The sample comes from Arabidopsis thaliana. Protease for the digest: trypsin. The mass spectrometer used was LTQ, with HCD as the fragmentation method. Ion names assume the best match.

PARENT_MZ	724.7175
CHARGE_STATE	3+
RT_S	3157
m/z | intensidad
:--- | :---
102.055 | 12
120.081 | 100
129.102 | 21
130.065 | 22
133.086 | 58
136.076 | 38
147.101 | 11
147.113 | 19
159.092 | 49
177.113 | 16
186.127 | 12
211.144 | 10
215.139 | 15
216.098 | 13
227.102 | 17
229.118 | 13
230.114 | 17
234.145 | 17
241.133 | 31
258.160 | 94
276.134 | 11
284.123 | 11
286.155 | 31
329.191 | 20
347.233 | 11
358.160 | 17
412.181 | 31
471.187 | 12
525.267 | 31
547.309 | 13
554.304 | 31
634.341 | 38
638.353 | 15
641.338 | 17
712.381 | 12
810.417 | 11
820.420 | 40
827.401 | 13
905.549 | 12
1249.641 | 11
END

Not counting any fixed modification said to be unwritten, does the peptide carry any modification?
No, nothing to report.

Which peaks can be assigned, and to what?
m/z 102.055: Imm-E
m/z 129.102: y1-H2O
m/z 147.113: y1
m/z 159.092: Imm-W
m/z 234.145: y2
m/z 258.160: a2
m/z 284.123: int(PEG)
m/z 286.155: b2
m/z 347.233: y3
m/z 412.181: int(PEGQ)
m/z 525.267: int(PEGQI)
m/z 547.309: y5
m/z 634.341: y6
m/z 638.353: int(PEGQII)
m/z 810.417: b7
m/z 820.420: y7
m/z 1249.641: y11

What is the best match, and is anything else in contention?
* WVPEGQIITTNLWSAELSK (firm)

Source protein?
UDP-glucose 6-dehydrogenase 2 (UGD2, Q9LIA8), residues 198 to 216; it is shared, with other genes numbering 2.